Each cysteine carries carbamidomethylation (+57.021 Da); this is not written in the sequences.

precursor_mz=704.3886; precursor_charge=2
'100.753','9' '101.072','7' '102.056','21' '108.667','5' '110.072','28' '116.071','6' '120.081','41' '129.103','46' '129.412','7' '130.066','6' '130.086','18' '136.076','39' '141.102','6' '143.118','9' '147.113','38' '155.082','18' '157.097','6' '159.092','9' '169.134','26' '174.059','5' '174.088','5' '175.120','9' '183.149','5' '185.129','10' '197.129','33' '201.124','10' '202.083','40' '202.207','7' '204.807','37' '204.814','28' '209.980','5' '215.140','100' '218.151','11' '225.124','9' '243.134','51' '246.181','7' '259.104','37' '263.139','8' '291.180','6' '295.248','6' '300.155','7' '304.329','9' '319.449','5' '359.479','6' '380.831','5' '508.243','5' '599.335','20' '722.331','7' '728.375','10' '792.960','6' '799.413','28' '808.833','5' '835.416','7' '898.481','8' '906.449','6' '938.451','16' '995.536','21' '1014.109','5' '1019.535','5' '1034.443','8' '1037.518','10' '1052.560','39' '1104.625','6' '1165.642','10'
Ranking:
* EIIGPVAEHMLAK 99%
Mods: none | Theoretical neutral mass: 1406.7592 Da | Precursor mass error: +2.5 ppm | Explained intensity: 55% | Bonds covered: 9 of 12 | Neutral mass: 1406.763 Da
Fragment ions: {"a1": 102.056, "imm(H)": 110.072, "y1-18": 129.103, "y1-17": 130.086, "y1": 147.113, "int(GP)": 155.082, "int(PV-28)": 169.134, "int(LA)": 185.129, "int(PV)": 197.129, "y2-17": 201.124, "a2": 215.140, "y2": 218.151, "b2-18": 225.124, "b2": 243.134, "int(VAE)": 300.155, "y5": 599.335, "y6": 728.375, "y7": 799.413, "y8": 898.481, "y9": 995.536, "y10": 1052.560, "y11": 1165.642}

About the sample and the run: The proteins had been digested by trypsin. Mass spectrometer used: Q Exactive.